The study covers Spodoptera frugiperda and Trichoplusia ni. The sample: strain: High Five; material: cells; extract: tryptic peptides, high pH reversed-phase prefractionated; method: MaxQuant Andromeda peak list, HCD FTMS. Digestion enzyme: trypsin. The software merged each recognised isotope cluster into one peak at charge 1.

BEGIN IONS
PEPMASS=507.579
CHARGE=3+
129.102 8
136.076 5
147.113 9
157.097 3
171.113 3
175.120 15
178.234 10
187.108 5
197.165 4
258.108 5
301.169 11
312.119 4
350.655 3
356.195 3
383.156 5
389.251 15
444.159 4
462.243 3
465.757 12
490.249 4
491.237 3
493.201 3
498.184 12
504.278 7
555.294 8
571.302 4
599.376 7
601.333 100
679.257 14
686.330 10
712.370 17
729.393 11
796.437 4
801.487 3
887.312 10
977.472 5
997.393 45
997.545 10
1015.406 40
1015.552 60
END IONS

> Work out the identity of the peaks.
601.333 y5
712.370 y6-NH3
389.251 y3
175.120 y1
679.257 b6
498.184 b5-H2O
301.169 y5^2+
729.393 y6
504.278 y4
258.108 internal AAD
383.156 b4-H2O
136.076 Imm-Y
312.119 b3-H2O
356.195 y6-H2O^2+

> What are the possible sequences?
EEAADYLQPDTIR, 0.99

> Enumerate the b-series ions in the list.
b6.

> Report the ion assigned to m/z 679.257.
m/z 679.257 corresponds to b6, i.e. the first 6 residues (EEAADY), charge 1+.

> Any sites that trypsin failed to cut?
Count: 0.

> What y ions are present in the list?
y1, y3, y4, y5 and y6.